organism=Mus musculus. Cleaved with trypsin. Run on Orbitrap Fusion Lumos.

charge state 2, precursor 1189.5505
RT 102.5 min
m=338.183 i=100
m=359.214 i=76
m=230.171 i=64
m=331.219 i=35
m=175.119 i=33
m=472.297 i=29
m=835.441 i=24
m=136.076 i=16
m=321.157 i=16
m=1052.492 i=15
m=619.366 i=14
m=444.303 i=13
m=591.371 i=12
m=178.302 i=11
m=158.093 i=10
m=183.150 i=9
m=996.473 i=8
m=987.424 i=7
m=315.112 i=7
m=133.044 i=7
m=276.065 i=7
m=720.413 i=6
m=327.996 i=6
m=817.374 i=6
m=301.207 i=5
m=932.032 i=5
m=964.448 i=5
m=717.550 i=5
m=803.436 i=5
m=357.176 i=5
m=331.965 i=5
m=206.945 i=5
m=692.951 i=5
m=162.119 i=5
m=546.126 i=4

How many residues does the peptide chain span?
The peptide is 18 residues long.

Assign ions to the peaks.
y1 (175.119); y2 (338.183); y8 (987.424); b1 (359.214); b2 (472.297); b3 (619.366); b4 (720.413); b5 (835.441); b7 (1052.492); y1-NH3 (158.093); y2-NH3 (321.157); a1 (331.219); a2 (444.303); a3 (591.371); internal DC[Carbamidomethyl] (276.065); internal C[Carbamidomethyl]GP (315.112); C(cam) immonium (133.044); Y immonium (136.076); intact tag (230.171)

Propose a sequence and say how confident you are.
[TMT6plex]-ELFTDC[Carbamidomethyl]GPLESSSLC[Carbamidomethyl]DYR (confidence 0.99)

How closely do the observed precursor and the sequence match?
The theoretical m/z is 1189.5457, which gives an error of +4.0 ppm.

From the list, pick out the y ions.
y1, y2 and y8.